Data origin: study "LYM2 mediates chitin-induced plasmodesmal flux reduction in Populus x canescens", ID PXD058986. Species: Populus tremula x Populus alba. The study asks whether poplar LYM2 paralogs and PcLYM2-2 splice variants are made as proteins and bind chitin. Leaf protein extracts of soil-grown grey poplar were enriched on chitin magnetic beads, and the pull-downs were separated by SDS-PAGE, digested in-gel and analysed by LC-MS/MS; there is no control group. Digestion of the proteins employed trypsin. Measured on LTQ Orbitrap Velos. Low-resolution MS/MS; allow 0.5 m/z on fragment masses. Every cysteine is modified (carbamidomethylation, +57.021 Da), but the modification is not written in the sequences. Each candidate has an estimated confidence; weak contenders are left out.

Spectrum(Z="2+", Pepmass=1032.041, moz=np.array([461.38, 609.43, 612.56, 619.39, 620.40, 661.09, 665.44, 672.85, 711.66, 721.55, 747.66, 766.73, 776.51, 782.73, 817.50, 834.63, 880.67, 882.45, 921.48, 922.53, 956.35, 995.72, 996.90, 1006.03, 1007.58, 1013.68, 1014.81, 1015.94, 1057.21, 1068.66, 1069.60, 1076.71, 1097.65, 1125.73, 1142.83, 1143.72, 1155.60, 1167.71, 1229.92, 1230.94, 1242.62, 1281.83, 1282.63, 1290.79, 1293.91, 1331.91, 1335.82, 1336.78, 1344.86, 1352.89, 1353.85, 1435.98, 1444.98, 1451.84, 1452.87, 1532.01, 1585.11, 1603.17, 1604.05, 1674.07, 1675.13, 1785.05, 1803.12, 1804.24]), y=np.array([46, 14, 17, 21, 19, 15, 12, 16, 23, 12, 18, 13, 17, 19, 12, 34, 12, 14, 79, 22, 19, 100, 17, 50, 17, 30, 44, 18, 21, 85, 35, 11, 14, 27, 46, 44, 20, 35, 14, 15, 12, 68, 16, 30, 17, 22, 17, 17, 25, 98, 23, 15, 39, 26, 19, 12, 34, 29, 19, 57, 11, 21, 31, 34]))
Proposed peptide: SQIALVVANVFSNTSAAENK (confidence 99%)
Calculated mass: 2062.0695 Da
Matched intensity: 62%
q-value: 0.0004
Observed mass: 2062.067 Da
Order taken from the database: S1-V6, N13-T14, N19-K20
Interpreted peaks: 461.38 y4; 612.56 b6; 619.39 y6; 711.66 b7; 782.73 b8; 817.50 y8-NH3; 834.63 y8; 921.48 y9; 922.53 y9 iso1; 995.72 b10; 996.90 b10 iso1; 1068.66 y10; 1069.60 y10 iso1; 1125.73 b11-NH3; 1142.83 b11; 1167.71 y11; 1229.92 b12; 1281.83 y12; 1335.82 y13-NH3; 1336.78 y13-NH3 iso1; 1352.89 y13; 1353.85 y13 iso1; 1444.98 b14; 1451.84 y14; 1452.87 y14 iso1; 1532.01 b15; 1674.07 b17; 1675.13 b17 iso1; 1785.05 b18-H2O; 1803.12 b18; 1804.24 b18 iso1